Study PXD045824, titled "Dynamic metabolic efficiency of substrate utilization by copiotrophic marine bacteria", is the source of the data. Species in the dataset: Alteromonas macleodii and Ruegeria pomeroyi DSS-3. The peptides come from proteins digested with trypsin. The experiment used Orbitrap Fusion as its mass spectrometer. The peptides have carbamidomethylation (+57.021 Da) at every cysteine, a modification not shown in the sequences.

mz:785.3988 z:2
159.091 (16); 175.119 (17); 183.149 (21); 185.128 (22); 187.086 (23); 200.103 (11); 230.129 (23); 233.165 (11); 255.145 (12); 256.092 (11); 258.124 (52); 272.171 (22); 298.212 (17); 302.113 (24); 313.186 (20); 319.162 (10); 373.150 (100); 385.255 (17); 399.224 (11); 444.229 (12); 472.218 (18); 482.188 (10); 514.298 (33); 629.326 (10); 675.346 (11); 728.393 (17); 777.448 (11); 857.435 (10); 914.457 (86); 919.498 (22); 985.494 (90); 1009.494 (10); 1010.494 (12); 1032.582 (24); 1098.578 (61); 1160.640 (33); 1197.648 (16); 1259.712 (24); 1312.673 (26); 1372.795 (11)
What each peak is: 175.119 y1, 272.171 y2, 385.255 y3, 514.298 y4, 629.326 y5, 728.393 y6, 857.435 y7, 914.457 y8, 985.494 y9, 1098.578 y10, 1197.648 y11, 1312.673 y12, 258.124 b2, 373.150 b3, 472.218 b4, 255.145 y2-NH3, 230.129 a2, 185.128 internal-LA, 302.113 internal-WD, 399.224 internal-DVLA, 159.091 imm(W)
Matches:
1) AWDVLAGEVDELPR (confident, 99%)
Mass error: -0.3 ppm
Intensity explained: 69%
Bonds covered: 12 of 13
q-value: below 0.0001
From protein: Endolytic murein transglycosylase (mltG, Q5LR61)
Taxon: Ruegeria pomeroyi
Neutral mass: 1568.783 Da
Residues whose order the peaks leave open: A1-W2